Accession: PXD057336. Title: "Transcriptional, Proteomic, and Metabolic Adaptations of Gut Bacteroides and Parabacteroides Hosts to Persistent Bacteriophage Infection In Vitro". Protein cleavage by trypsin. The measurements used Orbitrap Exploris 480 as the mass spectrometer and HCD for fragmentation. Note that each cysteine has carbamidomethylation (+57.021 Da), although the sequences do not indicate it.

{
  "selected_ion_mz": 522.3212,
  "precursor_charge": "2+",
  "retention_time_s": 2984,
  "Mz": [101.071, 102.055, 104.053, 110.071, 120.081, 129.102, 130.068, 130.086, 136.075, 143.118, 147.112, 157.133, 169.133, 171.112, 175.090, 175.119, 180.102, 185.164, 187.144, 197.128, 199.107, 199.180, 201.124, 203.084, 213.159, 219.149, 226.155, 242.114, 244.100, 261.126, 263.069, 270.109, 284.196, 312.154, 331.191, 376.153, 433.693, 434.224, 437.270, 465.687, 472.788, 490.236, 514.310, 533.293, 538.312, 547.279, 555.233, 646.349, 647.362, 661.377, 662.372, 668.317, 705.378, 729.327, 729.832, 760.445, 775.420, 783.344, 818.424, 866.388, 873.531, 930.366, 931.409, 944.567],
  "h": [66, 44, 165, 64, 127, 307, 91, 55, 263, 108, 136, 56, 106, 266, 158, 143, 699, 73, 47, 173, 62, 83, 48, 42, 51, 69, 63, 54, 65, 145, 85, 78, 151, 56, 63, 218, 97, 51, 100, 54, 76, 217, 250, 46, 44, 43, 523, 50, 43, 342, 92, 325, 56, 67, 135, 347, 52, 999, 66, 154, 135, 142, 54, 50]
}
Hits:
1. VAIVFPNKR (0.99)
Elemental formula: C49H82N14O11
Calculated monoisotopic mass: 1042.6287 Da
Share of listed intensity explained: 24%
Cleavages seen: 6 of 8
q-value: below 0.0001
Residues the ladder does not order: P6-K8
Peak assignments:
120.081 → Imm-F
143.118 → a2
171.112 → b2
175.119 → y1
284.196 → b3
331.191 → y5 2+
437.270 → y7 2+
472.788 → y8 2+
514.310 → y4
661.377 → y5
760.445 → y6
873.531 → y7
944.567 → y8
Probable co-eluting peptide: LM(ox)DIGCYR, 2+, precursor 522.24. Ions: b2 261.126, b3 376.153, y4 555.233, y5 668.317, y6 783.344